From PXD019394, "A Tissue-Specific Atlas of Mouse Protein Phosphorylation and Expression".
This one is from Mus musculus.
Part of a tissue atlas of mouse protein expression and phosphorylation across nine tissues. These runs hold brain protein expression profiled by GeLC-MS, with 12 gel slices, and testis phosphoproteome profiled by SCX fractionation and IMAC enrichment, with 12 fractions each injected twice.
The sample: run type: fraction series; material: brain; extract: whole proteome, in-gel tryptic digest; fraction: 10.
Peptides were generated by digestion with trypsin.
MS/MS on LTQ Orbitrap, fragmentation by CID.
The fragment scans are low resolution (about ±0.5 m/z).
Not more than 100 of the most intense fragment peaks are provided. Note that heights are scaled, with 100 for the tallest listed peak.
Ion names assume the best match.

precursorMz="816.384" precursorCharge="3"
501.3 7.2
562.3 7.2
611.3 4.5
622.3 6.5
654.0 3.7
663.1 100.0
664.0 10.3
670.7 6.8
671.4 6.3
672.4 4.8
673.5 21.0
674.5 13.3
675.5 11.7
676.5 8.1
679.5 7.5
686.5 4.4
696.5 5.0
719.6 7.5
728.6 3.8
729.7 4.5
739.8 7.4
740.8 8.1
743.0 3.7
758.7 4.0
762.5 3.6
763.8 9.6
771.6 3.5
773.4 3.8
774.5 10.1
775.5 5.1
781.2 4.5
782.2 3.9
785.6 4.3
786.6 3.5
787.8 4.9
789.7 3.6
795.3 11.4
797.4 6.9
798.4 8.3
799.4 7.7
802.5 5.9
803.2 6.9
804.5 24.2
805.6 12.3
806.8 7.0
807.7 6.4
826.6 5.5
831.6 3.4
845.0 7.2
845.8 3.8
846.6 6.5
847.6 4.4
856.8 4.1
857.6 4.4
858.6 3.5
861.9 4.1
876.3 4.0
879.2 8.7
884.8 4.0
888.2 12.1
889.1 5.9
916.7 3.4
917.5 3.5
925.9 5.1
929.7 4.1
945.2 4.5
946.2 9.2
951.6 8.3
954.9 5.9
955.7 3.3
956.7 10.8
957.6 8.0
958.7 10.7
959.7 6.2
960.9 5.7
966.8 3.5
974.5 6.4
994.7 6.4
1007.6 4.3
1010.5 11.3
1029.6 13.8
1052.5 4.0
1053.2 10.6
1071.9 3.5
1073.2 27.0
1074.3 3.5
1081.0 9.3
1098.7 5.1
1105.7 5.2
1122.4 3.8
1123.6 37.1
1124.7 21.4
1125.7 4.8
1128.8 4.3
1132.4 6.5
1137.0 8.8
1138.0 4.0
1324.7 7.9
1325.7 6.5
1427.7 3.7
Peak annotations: 663.1: y11++, 1123.6: b10, 1124.7: b10 isotope, 673.5: y6, 888.2: b15++, 1010.5: b9, 1137.0: b20++, 879.2: b15-H2O++, 951.6: y8, 1324.7: y11, 679.5: b6, 501.3: y4, 1325.7: y11 isotope, 826.6: b7, 1098.7: y9
Likeliest peptide: LADELHM(+15.99)PSLPEM(+15.99)MFGDNVLR
Estimated probability: 0.55
Next best: LADELHM(+15.99)PSLPEMM(+15.99)FGDNVLR 0.45